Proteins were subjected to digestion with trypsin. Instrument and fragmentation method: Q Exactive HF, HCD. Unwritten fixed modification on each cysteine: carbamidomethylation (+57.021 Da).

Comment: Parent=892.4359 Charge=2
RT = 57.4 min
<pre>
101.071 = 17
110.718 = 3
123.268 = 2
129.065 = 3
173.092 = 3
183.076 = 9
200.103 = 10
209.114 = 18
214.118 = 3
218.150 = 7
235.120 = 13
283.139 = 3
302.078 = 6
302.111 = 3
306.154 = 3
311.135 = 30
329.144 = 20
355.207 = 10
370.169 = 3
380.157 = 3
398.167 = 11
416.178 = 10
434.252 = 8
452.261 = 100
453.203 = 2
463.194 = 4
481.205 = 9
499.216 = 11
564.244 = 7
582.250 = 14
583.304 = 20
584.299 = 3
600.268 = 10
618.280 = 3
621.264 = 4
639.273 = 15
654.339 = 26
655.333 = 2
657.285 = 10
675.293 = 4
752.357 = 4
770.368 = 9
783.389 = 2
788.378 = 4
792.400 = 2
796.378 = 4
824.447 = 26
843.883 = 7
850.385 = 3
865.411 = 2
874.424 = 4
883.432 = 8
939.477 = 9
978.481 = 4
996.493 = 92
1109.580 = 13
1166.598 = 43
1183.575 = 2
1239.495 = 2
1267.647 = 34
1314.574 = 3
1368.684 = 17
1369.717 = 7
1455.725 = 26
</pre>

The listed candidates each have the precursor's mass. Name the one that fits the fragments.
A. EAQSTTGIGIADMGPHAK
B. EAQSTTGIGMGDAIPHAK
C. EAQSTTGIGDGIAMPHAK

C, which is EAQSTTGIGDGIAMPHAK. How many b and y ions match? 16 for A, 16 for B and 19 for C.

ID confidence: 99%
Fragment assignments: 452.261 -> y(4)+; 996.493 -> y(10)+; 1166.598 -> y(12)+; 1267.647 -> y(13)+; 311.135 -> b(3)-H2O+; 654.339 -> y(6)+; 1455.725 -> y(15)+; 824.447 -> y(8)+; 329.144 -> b(3)+; 583.304 -> y(5)+; 1368.684 -> y(14)+; 101.071 -> imm Q; 1109.580 -> y(11)+; 235.120 -> int PH; 398.167 -> b(4)-H2O+; 499.216 -> b(5)-H2O+; 600.268 -> b(6)-H2O+; 657.285 -> b(7)-H2O+; 200.103 -> int AQ; 355.207 -> y(3)+; 416.178 -> b(4)+; 939.477 -> y(9)+; 770.368 -> b(8)-H2O+; 183.076 -> b(2)-H2O+; 883.432 -> precursor-H2O++; 434.252 -> y(4)-H2O+; 218.150 -> y(2)+; 675.293 -> b(7)+; 978.481 -> y(10)-H2O+; 788.378 -> b(8)+; 173.092 -> a(2)+; 618.280 -> b(6)+; 306.154 -> int PHA; 792.400 -> y(16)++; 783.389 -> y(16)-H2O++; 1183.575 -> b(13)-H2O+